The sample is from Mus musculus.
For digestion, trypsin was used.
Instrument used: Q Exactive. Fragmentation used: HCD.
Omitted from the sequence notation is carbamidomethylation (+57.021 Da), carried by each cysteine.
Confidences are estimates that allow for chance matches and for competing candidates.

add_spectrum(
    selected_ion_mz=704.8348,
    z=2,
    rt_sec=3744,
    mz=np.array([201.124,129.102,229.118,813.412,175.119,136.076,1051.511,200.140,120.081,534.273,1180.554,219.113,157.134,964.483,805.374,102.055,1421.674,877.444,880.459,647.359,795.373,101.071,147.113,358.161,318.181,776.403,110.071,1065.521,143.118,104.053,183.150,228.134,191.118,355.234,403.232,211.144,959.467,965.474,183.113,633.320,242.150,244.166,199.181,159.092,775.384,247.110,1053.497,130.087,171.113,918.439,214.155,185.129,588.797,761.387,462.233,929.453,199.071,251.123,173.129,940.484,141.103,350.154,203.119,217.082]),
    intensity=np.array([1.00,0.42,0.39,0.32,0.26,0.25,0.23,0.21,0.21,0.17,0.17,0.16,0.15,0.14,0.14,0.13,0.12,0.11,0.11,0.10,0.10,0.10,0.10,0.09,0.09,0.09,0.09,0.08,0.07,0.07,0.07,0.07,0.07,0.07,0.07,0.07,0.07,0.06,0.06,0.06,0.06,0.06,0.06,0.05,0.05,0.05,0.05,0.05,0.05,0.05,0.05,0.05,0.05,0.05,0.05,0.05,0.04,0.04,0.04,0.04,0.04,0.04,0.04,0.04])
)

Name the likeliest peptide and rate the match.
DIESSTEIMLDR
Probability correct: 0.99

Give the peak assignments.
imm(E) at 102.055; imm(M) at 104.053; y(1) at 175.119; a(2) at 201.124; b(2) at 229.118; b(3) at 358.161; y(3) at 403.232; y(4) at 534.273; y(5) at 647.359; y(6) at 776.403; y(7) at 877.444; y(8) at 964.483; y(9) at 1051.511; y(10) at 1180.554
Probably co-isolated: NLKPIKPMQFLGDEETVR, 3+, precursor 705.72. Ions: b(2) at 228.134; y(5) at 633.320; y(7) at 805.374; y(9) at 1065.521; y(12) at 1421.674